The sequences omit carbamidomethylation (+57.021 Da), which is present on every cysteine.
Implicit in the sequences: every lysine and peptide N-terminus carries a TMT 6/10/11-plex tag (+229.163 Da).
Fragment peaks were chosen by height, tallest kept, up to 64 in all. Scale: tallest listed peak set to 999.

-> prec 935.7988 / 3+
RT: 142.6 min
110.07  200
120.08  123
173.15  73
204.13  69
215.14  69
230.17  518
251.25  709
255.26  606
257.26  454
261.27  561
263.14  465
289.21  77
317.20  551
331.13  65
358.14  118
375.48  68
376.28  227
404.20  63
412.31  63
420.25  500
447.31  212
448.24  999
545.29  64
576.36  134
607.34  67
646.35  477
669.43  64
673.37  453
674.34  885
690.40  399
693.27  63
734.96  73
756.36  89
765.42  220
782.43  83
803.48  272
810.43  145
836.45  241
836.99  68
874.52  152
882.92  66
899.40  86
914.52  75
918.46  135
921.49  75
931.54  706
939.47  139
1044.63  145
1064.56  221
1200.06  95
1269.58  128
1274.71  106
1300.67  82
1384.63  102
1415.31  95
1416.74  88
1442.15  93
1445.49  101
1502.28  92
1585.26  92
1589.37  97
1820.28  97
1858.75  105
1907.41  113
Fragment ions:
110.07,immonium H
230.17,intact tag
331.13,internal TDN
376.28,y1
447.31,y2
576.36,y3
673.37,b4
690.40,y4
782.43,a5
803.48,y5
810.43,b5
874.52,y6
914.52,y7-17
931.54,y7
939.47,b6
1044.63,y8
1269.58,b9
1274.71,y10
Proposed peptides:
- TEVNHETDNMMTEIGALNEAK (99%)
Modifications: only the fixed ones; Molecular formula: C111[13C]8H195N29[15N]2O42S2; Mass error: +0.7 ppm; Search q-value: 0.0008; Protein: Tektin (MGAL_10B026084, A0A8B6GHQ1); Location: 210-230; Measured neutral mass: 2804.375 Da; Residues whose order the peaks leave open: T1-N4, T7-N9, T12-E13

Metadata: Species sampled: Mytilus galloprovincialis. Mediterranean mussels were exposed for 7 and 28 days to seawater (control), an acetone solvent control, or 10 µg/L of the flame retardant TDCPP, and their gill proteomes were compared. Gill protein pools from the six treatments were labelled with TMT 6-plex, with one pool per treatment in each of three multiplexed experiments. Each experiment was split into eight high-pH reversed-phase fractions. The sample: run type: fraction series; material: gills; mixed conditions: control, solvent control (acetone) and TDCPP 10 µg/L at 7 and 28 days; extract: high pH reversed-phase peptide fraction; fraction: fraction 3. Proteins were subjected to digestion with trypsin. Measured on LTQ Orbitrap Elite.